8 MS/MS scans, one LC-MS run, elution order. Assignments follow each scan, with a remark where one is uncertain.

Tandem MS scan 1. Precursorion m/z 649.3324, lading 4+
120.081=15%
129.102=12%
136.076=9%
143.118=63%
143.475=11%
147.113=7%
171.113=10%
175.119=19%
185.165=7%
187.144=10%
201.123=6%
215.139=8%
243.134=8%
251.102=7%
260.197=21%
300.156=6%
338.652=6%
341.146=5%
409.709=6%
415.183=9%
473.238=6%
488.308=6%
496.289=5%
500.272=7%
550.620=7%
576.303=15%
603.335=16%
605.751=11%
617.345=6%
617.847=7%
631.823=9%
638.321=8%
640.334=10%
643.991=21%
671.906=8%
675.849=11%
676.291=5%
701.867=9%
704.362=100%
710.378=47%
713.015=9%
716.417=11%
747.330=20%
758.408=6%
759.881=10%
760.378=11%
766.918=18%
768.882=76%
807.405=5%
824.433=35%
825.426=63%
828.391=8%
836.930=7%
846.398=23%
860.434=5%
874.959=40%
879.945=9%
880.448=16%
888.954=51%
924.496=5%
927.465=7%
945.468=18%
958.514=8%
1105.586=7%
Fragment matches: 175.12 = y1 +R | 496.29 = y8++ | 576.30 = y9++ +C[Carbamidomethyl] | 640.33 = y10++ +Q | 675.85 = y11++ +A | 704.36 = y12++ +G | 768.88 = y13++ +E | 825.43 = y14++ +L | 550.62 = y14+++ | 874.96 = y15++ +V | 924.50 = y16++ +V | 676.29 = b6 | 747.33 = b7 +A | 846.40 = b8 +V | 945.47 = b9 +V | 631.82 = y10-NH3++ | 759.88 = y13-H2O++ | 760.38 = y13-NH3++ | 828.39 = b8-H2O | 927.47 = b9-H2O | 201.12 = SI internal | 215.14 = LE-CO internal | 243.13 = LE internal | 136.08 = imm Y
Proposed peptides:
#1 ASIQEM[Oxidation]AVVLEGAQC[Carbamidomethyl]IIGYRVDR (confident, 99%)
PTMs: oxidation on M6 and carbamidomethylation on C15 | Measured neutral mass: 2593.300 Da | Stretches of unproven order: A1-M6, I16-D22
Probable co-eluting peptide: GIEDLGEKFNQLDLDLK, charge 3, m/z 649.67; its peaks: 147.11 = y1 | 171.11 = b2 | 260.20 = y2 | 300.16 = b3 | 415.18 = b4 | 488.31 = y4 | 603.34 = y5 | 716.42 = y6 | 958.51 = y8 | 1105.59 = y9

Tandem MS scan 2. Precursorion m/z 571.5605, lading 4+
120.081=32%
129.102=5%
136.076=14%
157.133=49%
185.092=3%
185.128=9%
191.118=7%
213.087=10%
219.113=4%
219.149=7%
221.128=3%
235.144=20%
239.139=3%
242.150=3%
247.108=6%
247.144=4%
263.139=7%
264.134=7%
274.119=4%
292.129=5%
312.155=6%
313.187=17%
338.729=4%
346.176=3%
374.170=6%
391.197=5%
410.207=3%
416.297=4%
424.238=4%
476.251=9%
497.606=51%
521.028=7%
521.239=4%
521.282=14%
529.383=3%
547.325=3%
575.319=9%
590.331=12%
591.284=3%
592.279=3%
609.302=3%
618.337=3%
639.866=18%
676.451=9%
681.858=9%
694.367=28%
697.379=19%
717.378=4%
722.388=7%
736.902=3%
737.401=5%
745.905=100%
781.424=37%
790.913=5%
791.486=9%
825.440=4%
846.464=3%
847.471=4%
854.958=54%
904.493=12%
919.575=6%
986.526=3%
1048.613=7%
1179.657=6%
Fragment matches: none made
Proposed peptides: no confident match
Measured neutral mass: 2282.213 Da

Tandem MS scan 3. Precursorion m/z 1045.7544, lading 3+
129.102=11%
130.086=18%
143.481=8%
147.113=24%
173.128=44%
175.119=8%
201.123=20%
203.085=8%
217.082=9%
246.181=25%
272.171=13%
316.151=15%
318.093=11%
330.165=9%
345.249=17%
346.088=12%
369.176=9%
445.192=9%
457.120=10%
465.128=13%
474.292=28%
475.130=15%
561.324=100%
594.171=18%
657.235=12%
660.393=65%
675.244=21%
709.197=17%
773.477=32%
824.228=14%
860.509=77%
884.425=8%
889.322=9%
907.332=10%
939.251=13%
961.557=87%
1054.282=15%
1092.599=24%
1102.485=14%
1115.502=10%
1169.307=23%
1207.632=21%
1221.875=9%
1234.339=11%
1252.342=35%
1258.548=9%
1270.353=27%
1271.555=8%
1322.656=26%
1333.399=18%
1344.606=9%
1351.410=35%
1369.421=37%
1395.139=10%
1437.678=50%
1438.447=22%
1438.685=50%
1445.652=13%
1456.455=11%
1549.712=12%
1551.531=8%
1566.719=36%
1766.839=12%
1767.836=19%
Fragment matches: 147.11 = y1 +K | 246.18 = y2 +V | 345.25 = y3 +V | 173.13 = y3++ | 474.29 = y4 +E | 561.32 = y5 +S | 660.39 = y6 +V | 773.48 = y7 +L | 860.51 = y8 +S | 961.56 = y9 +T | 1092.60 = y10 +M | 1207.63 = y11 +D | 1322.66 = y12 +D | 1437.68 = y13 +D | 1566.72 = y14 +E | 1766.84 = y16 +SL | 1271.56 = y23++ | 318.09 = b3 +SDD | 465.13 = b4 +M[Oxidation] | 594.17 = b5 +E | 709.20 = b6 +D | 824.23 = b7 +D | 939.25 = b8 +D | 1054.28 = b9 +D | 1169.31 = b10 +D | 1270.35 = b11 +T | 1369.42 = b12 +V | 1456.46 = b13 +S | 129.10 = y1-H2O | 130.09 = y1-NH3 | 1252.34 = b11-H2O | 1351.41 = b12-H2O | 1438.45 = b13-H2O | 1551.53 = b14-H2O | 201.12 = TV internal | 217.08 = DT internal | 316.15 = DTV internal | 330.17 = SLE internal | 346.09 = DDD internal | 445.19 = SLED internal | 475.13 = EDDD internal | 1438.69 = y13 13C | 1767.84 = y16 13C
Proposed peptides:
#1 SDDM[Oxidation]EDDDDDTVSLEDDDMTSLVSEVVK (confident, 99%)
PTMs: oxidation on M4 | Measured neutral mass: 3134.241 Da | Stretches of unproven order: S1-D3

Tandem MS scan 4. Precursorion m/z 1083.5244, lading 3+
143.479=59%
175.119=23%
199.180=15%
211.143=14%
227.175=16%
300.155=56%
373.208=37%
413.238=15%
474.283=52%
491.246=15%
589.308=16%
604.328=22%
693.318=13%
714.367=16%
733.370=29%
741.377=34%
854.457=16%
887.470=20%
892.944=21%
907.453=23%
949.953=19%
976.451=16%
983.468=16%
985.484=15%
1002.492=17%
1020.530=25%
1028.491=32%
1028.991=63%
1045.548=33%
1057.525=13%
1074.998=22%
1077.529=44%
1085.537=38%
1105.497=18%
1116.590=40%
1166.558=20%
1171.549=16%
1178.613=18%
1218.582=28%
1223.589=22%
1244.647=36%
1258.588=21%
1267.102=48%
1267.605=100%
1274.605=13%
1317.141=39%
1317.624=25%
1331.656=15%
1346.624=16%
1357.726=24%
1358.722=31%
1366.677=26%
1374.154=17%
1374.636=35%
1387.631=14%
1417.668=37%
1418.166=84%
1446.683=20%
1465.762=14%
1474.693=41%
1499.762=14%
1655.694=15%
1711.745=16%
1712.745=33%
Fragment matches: 373.21 = y3 +PEK | 976.45 = y8 | 1105.50 = y9 +E | 1218.58 = y10 +I | 1331.66 = y11 +I | 1446.68 = y12 +D | 227.18 = b2 +II | 1374.64 = b24++ | 1171.55 = b10-H2O | 199.18 = a2
Proposed peptides:
#1 IIDDLENKTM[Oxidation]ADNAELDIIESAWMQPEK (fairly confident, 90%)
PTMs: oxidation on M10 | Measured neutral mass: 3247.551 Da | Stretches of unproven order: D3-L16, S21-M24, P26-K28
Probable co-eluting peptide: ADLLSDVSNYISADDTAHDLKDANIDWLR, charge 3, m/z 1082.86; its peaks: 175.12 = y1 | 300.16 = b3 | 413.24 = b4 | 474.28 = y3 | 589.31 = y4 | 714.37 = b7 | 887.47 = y7 | 1002.49 = y8

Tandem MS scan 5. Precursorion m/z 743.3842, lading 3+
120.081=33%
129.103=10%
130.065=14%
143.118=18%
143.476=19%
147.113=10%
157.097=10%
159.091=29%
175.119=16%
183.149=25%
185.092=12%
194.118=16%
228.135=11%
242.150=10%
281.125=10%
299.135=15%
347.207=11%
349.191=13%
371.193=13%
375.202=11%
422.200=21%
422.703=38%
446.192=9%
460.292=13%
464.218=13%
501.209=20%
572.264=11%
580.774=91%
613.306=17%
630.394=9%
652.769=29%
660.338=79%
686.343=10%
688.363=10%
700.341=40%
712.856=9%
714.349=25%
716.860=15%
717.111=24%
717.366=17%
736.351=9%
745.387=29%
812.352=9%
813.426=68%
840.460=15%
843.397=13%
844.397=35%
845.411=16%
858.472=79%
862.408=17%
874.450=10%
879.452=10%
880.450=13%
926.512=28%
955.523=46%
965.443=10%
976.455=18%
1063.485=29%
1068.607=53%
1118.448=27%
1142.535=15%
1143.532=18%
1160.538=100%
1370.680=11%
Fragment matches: 147.11 = y1 +K | 349.19 = y3 +AM | 464.22 = y4 +D | 660.34 = y6 +PV | 862.41 = y7 +W[Oxidation] | 976.46 = y8 +N | 1063.49 = y9 +S | 1160.54 = y10 +P | 580.77 = y10++ | 1370.68 = y12 +PI | 228.14 = b3 +GLG | 375.20 = b4 +F | 745.39 = b7 +LQE | 858.47 = b8 +I | 955.52 = b9 +P | 1068.61 = b10 +I | 129.10 = y1-H2O | 844.40 = y7-H2O | 422.70 = y7-H2O++ | 1142.54 = y10-H2O | 572.26 = y10-NH3++ | 840.46 = b8-H2O | 143.12 = a2 | 347.21 = a4 | 157.10 = PS-CO internal | 185.09 = PS internal | 242.15 = LQ internal | 281.13 = PSN-H2O internal | 299.14 = PSN internal | 371.19 = LQE internal | 501.21 = PSNW[Oxidation] internal | 120.08 = imm F | 159.09 = imm W | 1143.53 = y10-H2O 13C
Proposed peptides:
#1 GLGFLQEIPIPSNW[Oxidation]PVDAMK (confident, 99%)
PTMs: oxidation on W14 | Measured neutral mass: 2227.131 Da | Stretches of unproven order: G1-G3, L5-E7, P15-V16, A18-M19

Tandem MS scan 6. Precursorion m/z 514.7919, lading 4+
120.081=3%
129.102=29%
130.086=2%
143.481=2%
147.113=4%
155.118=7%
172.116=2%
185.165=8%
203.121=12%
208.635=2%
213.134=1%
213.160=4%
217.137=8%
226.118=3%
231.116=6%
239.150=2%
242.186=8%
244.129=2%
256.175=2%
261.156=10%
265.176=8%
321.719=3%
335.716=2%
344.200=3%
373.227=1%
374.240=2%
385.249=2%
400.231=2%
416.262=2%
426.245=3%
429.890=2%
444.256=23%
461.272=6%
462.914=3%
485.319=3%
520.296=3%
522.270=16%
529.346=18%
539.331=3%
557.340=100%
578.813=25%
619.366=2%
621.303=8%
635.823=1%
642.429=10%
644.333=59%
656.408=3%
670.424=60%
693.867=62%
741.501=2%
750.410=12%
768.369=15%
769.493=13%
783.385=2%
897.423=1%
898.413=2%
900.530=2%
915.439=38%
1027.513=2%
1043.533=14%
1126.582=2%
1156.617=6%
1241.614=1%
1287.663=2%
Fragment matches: 147.11 = y1 +K | 261.16 = y2 +N | 374.24 = y3 +I | 461.27 = y4 +S | 621.30 = y5 +C[Carbamidomethyl] | 768.37 = y6 +F | 915.44 = y7 +F | 1043.53 = y8 +K | 522.27 = y8++ | 1156.62 = y9 +L | 578.81 = y9++ | 1287.66 = y10 +M | 644.33 = y10++ | 429.89 = y10+++ | 693.87 = y11++ +V | 462.91 = y11+++ | 750.41 = y12++ +I | 256.18 = b2 +VR | 444.26 = b4 +ST | 557.34 = b5 +I | 670.42 = b6 +I | 335.72 = b6++ | 769.49 = b7 +V | 385.25 = b7++ | 900.53 = b8 +M | 129.10 = y1-H2O | 130.09 = y1-NH3 | 244.13 = y2-NH3 | 897.42 = y7-H2O | 898.41 = y7-NH3 | 635.82 = y10-NH3++ | 239.15 = b2-NH3 | 120.08 = b2-NH3++ | 426.25 = b4-H2O | 539.33 = b5-H2O | 416.26 = a4 | 529.35 = a5 | 642.43 = a6 | 741.50 = a7 | 185.17 = IV-CO internal | 203.12 = VM-CO internal | 213.16 = IV internal | 231.12 = VM internal | 242.19 = LK internal | 344.20 = IVM internal | 373.23 = MLK internal | 520.30 = MLKF internal
Proposed peptides:
#1 VRSTIIVMLKFFC[Carbamidomethyl]SINK (confident, 99%)
PTMs: carbamidomethylation on C13 | Measured neutral mass: 2055.138 Da | Stretches of unproven order: V1-R2, S3-T4

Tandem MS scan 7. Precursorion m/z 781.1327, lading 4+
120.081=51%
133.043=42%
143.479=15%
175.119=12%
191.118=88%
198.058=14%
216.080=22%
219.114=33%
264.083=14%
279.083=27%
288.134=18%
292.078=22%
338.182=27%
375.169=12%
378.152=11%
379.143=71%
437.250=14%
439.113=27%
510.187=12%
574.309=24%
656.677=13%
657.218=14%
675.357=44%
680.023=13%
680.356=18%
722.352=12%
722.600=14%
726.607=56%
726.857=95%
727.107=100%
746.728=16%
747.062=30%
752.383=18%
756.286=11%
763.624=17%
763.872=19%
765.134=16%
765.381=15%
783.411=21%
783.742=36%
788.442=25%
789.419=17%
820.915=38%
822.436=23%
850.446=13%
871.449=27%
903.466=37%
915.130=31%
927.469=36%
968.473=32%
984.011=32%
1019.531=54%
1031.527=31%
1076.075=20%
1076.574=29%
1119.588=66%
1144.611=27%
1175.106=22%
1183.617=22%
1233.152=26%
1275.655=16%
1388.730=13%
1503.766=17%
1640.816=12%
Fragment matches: 175.12 = y1 +R | 338.18 = y2 +Y | 437.25 = y3 +V | 574.31 = y4 +H | 675.36 = y5 +T | 788.44 = y6 +I | 903.47 = y7 +D | 1031.53 = y8 +Q | 1144.61 = y9 +L | 1275.66 = y10 +M | 1388.73 = y11 +L | 1503.77 = y12 +D | 752.38 = y12++ | 1640.82 = y13 +H | 820.92 = y13++ | 927.47 = y15++ +NV | 984.01 = y16++ +I | 1019.53 = y17++ +A | 680.02 = y17+++ | 1076.08 = y18++ +L | 1119.59 = y19++ +S | 746.73 = y19+++ | 1183.62 = y20++ +Q | 789.42 = y20+++ | 1233.15 = y21++ +V | 822.44 = y21+++ | 871.45 = y22+++ +M[Oxidation] | 915.13 = y23+++ +M | 968.47 = y24+++ +C[Carbamidomethyl] | 726.61 = y24++++ | 219.11 = b2 +AF | 379.14 = b3 +C[Carbamidomethyl] | 510.19 = b4 +M | 657.22 = b5 +M[Oxidation] | 756.29 = b6 +V | 1175.11 = y20-NH3++ | 191.12 = a2 | 765.13 = precursor-CH4SO++++ | 264.08 = C[Carbamidomethyl]M-CO internal | 279.08 = MM[Oxidation] internal | 292.08 = C[Carbamidomethyl]M internal | 375.17 = M[Oxidation]VQ internal | 378.15 = MM[Oxidation]V internal | 439.11 = C[Carbamidomethyl]MM[Oxidation] internal | 120.08 = imm F | 133.04 = imm C(cam) | 680.36 = y17+++ 13C | 726.86 = y24++++ 13C | 727.11 = y24++++ 13C2 | 747.06 = y19+++ 13C | 765.38 = precursor-CH4SO++++ 13C | 1076.57 = y18++ 13C
Proposed peptides:
#1 AFC[Carbamidomethyl]MM[Oxidation]VQSLAINVHDLMLQDITHVYR (fairly confident, 90%)
#2 AFC[Carbamidomethyl]M[Oxidation]MVQSLAINVHDLMLQDITHVYR (doubtful, 10%)
PTMs: carbamidomethylation on C3 and oxidation on M5 | Measured neutral mass: 3120.502 Da | Stretches of unproven order: A1-F2, N12-V13

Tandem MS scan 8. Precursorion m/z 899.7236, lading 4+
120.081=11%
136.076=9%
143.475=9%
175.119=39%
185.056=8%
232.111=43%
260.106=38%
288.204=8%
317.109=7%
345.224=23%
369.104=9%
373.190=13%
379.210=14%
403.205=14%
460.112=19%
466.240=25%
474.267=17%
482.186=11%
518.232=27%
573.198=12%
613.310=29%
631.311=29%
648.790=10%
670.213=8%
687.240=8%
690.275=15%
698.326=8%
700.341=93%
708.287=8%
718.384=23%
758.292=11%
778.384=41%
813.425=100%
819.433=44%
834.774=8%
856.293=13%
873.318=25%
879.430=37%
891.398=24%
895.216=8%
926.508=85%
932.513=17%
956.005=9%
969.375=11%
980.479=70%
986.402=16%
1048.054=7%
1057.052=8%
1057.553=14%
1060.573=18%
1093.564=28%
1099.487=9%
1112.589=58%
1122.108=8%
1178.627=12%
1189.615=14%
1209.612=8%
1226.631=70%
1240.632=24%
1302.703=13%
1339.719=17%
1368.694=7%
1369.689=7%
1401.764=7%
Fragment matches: 175.12 = y1 +R | 288.20 = y2 +L | 718.38 = y6 | 819.43 = y7 +T | 932.51 = y8 +L | 1060.57 = y9 +Q | 1189.62 = y10 +E | 1302.70 = y11 +L | 1401.76 = y12 +V | 895.22 = precursor-H2O++++ | 136.08 = imm Y
Proposed peptides:
#1 KC[Carbamidomethyl]LAEILKTDSLSM[Oxidation]PSIQYVLEQLTSNQTLR (fairly confident, 90%)
PTMs: carbamidomethylation on C2 and oxidation on M14 | Measured neutral mass: 3594.865 Da | Stretches of unproven order: K1-Y19, S26-T29

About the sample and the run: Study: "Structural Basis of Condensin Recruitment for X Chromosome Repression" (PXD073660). Biological source: Caenorhabditis elegans. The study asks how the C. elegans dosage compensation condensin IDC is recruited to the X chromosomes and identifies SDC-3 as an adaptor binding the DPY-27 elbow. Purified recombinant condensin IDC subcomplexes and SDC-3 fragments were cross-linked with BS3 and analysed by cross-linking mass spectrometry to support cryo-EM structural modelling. Conditions of this sample: treatment: BS3 cross-linking; dose: 0.5 mM BS3; extract: in-gel trypsin digest of cross-linked bands. The digestion used trypsin. Mass spectrometer: Orbitrap Ascend.